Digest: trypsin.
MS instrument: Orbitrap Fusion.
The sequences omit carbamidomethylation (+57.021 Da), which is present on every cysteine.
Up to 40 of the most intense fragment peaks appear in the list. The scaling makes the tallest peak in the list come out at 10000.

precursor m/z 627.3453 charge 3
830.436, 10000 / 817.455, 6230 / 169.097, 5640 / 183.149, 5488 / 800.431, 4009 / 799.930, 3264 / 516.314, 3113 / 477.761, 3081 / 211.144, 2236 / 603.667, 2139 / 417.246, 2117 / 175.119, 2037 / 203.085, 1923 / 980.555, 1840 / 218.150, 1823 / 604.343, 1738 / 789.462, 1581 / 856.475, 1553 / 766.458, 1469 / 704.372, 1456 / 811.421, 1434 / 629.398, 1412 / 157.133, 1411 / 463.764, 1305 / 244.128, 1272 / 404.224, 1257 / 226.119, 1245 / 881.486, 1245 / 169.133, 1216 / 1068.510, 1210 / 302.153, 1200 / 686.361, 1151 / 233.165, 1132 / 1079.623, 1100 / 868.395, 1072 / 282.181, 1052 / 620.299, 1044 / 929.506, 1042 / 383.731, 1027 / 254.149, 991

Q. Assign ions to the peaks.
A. 169.097 b2, 218.150 y2, 282.181 b3, 383.731 y7²⁺, 417.246 y4, 516.314 y5, 603.667 y16³⁺, 629.398 y6, 766.458 y7, 799.930 y14²⁺, 800.431 y14²⁺ isotope, 856.475 y15²⁺, 881.486 y8, 980.555 y9, 1079.623 y10

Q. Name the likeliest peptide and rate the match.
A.
* APIFEDKVVDHIVAQAK	0.99